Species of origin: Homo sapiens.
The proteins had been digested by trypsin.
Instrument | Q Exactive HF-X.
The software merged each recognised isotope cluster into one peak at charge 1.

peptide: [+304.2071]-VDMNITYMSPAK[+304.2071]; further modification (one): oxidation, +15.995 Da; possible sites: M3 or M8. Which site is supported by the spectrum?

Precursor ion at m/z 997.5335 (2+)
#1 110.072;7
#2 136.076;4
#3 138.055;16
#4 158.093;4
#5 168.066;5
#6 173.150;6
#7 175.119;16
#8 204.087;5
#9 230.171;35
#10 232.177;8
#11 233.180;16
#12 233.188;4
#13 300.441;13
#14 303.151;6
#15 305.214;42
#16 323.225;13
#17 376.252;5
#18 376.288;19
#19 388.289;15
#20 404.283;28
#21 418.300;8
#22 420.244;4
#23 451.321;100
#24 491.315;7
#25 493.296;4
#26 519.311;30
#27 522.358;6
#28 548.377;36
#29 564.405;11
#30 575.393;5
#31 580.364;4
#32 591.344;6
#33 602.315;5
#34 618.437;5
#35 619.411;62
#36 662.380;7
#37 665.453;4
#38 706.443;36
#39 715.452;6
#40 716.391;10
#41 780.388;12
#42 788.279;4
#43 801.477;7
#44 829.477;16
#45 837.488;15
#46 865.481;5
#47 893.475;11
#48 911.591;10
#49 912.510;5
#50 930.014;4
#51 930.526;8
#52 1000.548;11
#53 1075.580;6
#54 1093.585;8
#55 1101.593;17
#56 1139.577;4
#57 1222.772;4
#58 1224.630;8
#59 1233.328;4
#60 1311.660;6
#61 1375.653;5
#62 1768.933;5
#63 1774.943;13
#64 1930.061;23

[+304.2071]-VDM[+15.9949]NITYMSPAK[+304.2071], modified at M3. The fragment evidence, b_4 at 780.388, y_5 at 837.488 and y_7 at 1101.593, agrees with M3 but not with M8.

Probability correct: 0.99
Labelled peaks: 451.321 (y_1), 522.358 (y_2), 619.411 (y_3), 706.443 (y_4), 837.488 (y_5), 1000.548 (y_6), 1101.593 (y_7), 404.283 (b_1), 519.311 (b_2), 780.388 (b_4), 893.475 (b_5), 1375.653 (b_9), 716.391 (b_4-CH4SO), 829.477 (b_5-CH4SO), 930.526 (b_6-CH4SO), 1093.585 (b_7-CH4SO), 1139.577 (b_7-H2O), 1224.630 (b_8-CH4SO), 1311.660 (b_9-CH4SO), 376.288 (a_1), 491.315 (a_2), 865.481 (a_5), 136.076 (immonium Y), 305.214 (whole tag)